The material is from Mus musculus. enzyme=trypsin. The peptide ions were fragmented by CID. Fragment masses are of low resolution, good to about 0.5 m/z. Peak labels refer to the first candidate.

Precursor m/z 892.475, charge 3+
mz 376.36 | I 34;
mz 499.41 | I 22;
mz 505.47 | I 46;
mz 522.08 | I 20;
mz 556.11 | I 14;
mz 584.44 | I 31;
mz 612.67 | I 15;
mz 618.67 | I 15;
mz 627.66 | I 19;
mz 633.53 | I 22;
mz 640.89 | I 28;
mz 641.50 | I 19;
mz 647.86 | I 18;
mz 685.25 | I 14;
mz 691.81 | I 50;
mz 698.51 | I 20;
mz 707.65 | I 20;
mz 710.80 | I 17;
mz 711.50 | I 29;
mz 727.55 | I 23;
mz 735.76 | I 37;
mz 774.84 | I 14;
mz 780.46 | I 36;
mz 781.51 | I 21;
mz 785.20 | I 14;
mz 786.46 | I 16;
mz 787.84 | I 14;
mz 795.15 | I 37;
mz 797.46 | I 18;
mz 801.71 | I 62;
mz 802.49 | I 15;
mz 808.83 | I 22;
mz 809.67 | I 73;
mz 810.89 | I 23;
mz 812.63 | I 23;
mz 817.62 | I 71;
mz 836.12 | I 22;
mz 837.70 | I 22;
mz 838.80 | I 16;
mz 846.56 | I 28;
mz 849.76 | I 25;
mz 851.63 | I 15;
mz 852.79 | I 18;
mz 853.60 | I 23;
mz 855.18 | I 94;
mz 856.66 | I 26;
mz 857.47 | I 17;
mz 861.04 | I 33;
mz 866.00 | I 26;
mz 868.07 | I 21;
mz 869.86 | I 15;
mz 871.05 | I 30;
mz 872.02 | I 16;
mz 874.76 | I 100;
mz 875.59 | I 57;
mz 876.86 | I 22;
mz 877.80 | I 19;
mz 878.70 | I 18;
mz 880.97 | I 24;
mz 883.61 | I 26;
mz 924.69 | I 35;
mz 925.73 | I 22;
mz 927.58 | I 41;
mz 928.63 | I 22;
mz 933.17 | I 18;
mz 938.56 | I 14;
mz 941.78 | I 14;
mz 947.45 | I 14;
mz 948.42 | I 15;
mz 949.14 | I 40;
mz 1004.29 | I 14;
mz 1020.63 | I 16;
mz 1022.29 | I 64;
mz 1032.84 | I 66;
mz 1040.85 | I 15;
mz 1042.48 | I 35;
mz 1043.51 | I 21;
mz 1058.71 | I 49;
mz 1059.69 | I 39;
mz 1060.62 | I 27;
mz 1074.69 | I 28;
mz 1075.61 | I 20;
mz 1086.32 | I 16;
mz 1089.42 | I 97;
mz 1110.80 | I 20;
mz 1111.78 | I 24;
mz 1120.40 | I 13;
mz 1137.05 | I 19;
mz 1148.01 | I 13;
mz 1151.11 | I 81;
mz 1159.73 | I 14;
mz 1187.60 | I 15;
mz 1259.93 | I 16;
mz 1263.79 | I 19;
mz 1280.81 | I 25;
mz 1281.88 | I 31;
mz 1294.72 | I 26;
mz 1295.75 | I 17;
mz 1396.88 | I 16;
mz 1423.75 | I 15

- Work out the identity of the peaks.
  {"y1 +K(tmt)": 376.36, "y2 +E": 505.47, "y3 +Q": 633.53, "y4 +F": 780.46, "y5 +F": 927.58, "y6 +F": 1074.69, "y8 +GY": 1294.72, "y13²⁺": 876.86, "y14²⁺ +L": 933.17, "b6": 924.69, "b8 +DA": 1110.80, "b9²⁺ +G": 584.44, "b10 +I": 1280.81, "b10²⁺": 640.89, "b11²⁺ +T": 691.81, "b13²⁺ +GY": 801.71, "b16²⁺ +FFF": 1022.29, "b17²⁺ +Q": 1086.32, "b4 or y9²⁺": 698.51, "y4 iso1": 781.51, "b6 iso1": 925.73, "y5 iso1": 928.63, "y6 iso1": 1075.61, "y8 iso1": 1295.75}

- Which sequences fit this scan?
  1. (tmt)-ENPQLLDAGITGYFFFQEK(tmt)	very strong

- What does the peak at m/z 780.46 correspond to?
  Peak at m/z 780.46, assigned y4: the last 4 residues (FQEK), charge 1+.

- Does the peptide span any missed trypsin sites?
  None present.

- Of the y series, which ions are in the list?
  y1, y2, y3, y4, y5, y6, y8, y13 and y14.